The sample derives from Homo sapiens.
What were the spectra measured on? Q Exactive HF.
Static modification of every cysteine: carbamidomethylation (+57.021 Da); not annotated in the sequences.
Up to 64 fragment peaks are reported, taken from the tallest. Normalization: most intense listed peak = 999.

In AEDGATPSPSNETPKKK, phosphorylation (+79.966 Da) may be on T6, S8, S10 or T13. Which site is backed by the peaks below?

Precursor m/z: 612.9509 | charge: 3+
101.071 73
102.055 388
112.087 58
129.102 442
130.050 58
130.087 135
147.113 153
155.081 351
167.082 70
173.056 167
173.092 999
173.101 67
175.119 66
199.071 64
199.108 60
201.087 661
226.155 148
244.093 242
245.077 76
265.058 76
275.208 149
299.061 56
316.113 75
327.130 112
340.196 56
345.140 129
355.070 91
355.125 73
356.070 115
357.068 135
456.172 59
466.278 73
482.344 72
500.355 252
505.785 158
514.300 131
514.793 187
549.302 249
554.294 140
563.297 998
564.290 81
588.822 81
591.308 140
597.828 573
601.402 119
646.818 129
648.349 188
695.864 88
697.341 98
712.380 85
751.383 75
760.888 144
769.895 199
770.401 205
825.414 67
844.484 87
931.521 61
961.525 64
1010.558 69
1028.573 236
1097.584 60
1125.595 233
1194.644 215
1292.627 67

Agreement with y11++ at 646.818 and y11+ at 1292.627 is found for S8 but not for T6. The ions y9++ at 514.793, y8+ at 931.521 and y9+ at 1028.573 fit S8 and not S10. Checked against y9++ at 514.793, y5+ at 601.402 and y9+ at 1028.573: S8 fits, no fit for T13. Site = S8; peptide = AEDGATPS[Phospho]PSNETPKKK.

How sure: confident
Fragment matches: 147.113 = y1+ | 275.208 = y2+ | 500.355 = y4+ | 601.402 = y5+ | 844.484 = y7+ | 931.521 = y8+ | 1028.573 = y9+ | 514.793 = y9++ | 1292.627 = y11+ | 646.818 = y11++ | 697.341 = y12++ | 201.087 = b2+ | 316.113 = b3+ | 129.102 = y1-H2O+ | 130.087 = y1-NH3+ | 482.344 = y4-H2O+ | 1010.558 = y9-H2O+ | 505.785 = y9-H2O++ | 1097.584 = y10-H3PO4+ | 549.302 = y10-H3PO4++ | 1194.644 = y11-H3PO4+ | 597.828 = y11-H3PO4++ | 648.349 = y12-H3PO4++ | 712.380 = y14-H3PO4++ | 769.895 = y15-H3PO4++ | 355.125 = b4-H2O+ | 173.092 = a2+ | 173.056 = int(DG) | 199.108 = int(TP) | 226.155 = int(PK) | 244.093 = int(NE) | 245.077 = int(ED) | 265.058 = int(PS[Phospho]) | 327.130 = int(NET-H2O) | 345.140 = int(NET) | 102.055 = imm(E) | 770.401 = y15-H3PO4++ isotope